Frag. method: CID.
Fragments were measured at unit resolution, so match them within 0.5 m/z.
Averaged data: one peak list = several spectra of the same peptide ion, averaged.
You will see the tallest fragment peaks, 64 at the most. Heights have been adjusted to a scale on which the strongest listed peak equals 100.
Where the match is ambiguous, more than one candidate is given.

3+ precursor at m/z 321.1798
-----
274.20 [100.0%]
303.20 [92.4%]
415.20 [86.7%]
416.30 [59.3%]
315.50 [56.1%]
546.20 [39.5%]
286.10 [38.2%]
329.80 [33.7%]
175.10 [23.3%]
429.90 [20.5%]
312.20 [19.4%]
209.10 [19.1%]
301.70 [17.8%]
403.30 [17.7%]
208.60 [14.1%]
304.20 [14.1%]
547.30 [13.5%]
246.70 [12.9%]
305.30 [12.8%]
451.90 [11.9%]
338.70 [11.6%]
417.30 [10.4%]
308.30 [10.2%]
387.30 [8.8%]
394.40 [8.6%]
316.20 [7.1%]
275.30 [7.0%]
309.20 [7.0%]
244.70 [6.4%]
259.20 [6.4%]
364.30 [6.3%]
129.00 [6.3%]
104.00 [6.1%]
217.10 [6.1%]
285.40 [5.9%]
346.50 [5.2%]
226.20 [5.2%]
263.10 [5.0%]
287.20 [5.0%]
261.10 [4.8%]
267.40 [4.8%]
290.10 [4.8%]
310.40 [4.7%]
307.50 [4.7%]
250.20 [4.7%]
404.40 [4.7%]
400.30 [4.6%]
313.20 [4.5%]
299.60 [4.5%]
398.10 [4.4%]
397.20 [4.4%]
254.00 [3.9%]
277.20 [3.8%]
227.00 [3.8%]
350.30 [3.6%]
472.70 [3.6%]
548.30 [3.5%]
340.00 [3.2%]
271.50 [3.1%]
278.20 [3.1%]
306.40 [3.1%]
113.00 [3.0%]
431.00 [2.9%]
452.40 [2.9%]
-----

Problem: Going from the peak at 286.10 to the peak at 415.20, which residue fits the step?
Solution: Gap: 129.10 | Match: glutamate (E) | Residue mass: 129.04

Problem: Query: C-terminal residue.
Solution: Arginine [R].

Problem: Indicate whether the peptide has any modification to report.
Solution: No modifications to list.

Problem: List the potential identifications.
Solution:
- REEMIKR (high)

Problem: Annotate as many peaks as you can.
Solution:
ion	m/z
y1	175.10
y2	303.20
y3	416.30
y4 2+	274.20
y5 2+	338.70
y6 2+	403.30
b2	286.10
b3	415.20
b4	546.20
b3-H2O	397.20
y3 2+ or b3 2+	208.60
b6 2+ or y6-H2O 2+	394.40
precursor-H2O 3+	315.50
immonium M	104.00
y3 13C	417.30